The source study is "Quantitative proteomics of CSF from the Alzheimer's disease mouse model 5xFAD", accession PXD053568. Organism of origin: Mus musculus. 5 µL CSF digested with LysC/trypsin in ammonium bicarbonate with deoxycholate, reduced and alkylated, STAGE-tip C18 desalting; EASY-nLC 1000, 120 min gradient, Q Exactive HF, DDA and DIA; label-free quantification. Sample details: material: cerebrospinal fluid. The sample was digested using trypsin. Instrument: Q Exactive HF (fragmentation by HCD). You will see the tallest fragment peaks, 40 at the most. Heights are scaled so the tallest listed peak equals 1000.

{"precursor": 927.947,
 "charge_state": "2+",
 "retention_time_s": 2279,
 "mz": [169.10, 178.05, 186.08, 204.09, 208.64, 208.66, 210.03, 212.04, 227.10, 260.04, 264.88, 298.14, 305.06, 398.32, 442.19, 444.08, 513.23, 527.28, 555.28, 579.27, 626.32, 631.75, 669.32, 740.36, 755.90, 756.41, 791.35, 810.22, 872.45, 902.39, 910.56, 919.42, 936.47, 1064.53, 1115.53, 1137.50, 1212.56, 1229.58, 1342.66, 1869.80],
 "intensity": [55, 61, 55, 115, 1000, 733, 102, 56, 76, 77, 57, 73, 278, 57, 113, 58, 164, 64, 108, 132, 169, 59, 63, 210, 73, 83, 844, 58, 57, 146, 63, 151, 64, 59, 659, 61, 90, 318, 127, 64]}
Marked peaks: 579.27 y6, 791.35 y8 +PD, 919.42 y9 +Q, 1115.53 y11 +PV, 1229.58 y12 +N, 1342.66 y13 +I, 169.10 b2 +AP, 298.14 b3 +E, 513.23 b5 +SQ, 626.32 b6 +I, 740.36 b7 +N, 936.47 b9 +PV, 1064.53 b10 +Q, 902.39 y9-NH3, 1212.56 y12-NH3, 227.10 internal PE, 442.19 internal PESQ, 555.28 internal PESQI, 669.32 internal PESQIN
Ranking:
#1 APESQINPVQPDSNSSGK | 90%
Mods: none | Elemental formula: C76H123N23O31 | Bonds covered: 8 of 17 | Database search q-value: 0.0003 | From protein: Low-density lipoprotein receptor-related protein 11 (Lrp11, Q8CB67) | Residues: 390-407 | Taxon: Mus musculus